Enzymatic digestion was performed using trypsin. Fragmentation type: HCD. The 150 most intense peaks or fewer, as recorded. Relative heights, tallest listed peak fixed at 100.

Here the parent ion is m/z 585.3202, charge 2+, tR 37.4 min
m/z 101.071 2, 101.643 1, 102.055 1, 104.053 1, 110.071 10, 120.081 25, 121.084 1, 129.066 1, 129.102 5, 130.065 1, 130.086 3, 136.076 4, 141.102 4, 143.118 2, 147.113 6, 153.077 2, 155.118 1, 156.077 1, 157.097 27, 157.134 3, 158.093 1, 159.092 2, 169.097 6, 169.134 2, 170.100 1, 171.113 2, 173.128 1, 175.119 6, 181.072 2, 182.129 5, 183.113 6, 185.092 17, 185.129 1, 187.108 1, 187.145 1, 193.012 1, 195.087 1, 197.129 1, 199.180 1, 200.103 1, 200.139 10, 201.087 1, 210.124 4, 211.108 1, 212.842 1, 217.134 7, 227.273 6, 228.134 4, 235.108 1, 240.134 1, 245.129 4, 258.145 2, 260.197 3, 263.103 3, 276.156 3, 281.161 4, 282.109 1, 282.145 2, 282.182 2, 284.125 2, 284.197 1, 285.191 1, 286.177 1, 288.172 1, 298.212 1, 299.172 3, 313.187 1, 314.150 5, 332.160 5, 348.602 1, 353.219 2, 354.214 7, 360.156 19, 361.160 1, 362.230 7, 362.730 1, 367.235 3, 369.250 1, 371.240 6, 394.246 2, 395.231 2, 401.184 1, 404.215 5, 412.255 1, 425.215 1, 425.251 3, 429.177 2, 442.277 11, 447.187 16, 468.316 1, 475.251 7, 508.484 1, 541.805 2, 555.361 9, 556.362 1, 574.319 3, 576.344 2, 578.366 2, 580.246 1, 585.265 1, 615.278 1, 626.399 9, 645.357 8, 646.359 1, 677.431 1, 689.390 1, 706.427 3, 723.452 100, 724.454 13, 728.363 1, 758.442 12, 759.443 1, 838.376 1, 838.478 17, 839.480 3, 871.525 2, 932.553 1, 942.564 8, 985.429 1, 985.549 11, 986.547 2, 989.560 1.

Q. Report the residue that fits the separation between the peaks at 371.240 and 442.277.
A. For a gap of 71.037, the match is alanine (A), with residue mass 71.037.

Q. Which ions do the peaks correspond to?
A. y1 +R 175.119, y3 +PV 371.240, y4 +A 442.277, y5 +I 555.361, y6 +A 626.399, y7 +P 723.452, y7 2+ 362.230, y8 +D 838.478, y9 +F 985.549, y10 2+ +P 541.805, b2 +SP 185.092, b3 +F 332.160, b4 +D 447.187, b6 +PA 615.278, b7 +I 728.363, y1-NH3 158.093, y3-NH3 354.214, y4-NH3 425.251, y7-NH3 706.427, b3-H2O 314.150, b4-H2O 429.177, a2 157.097, internal PA-CO 141.102, internal AI-CO 157.134, internal PA 169.097, internal PV-CO 169.134, internal AI 185.129, internal PV 197.129, internal PF-CO 217.134, internal FD-CO 235.108, internal PF 245.129, internal FD 263.103, internal PAI 282.182, internal DPA 284.125, internal PAIA 353.219, internal PFD 360.156, imm. F 120.081, imm. F iso1 121.084, internal PA iso1 170.100, internal PFD iso1 361.160, y7 2+ iso1 362.730, y5 iso1 556.362, y7 iso1 724.454, y8 iso1 839.480, y9 iso1 986.547

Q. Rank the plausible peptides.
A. SPFDPAIAPVR
Reliability: 99%
Close rivals: nothing close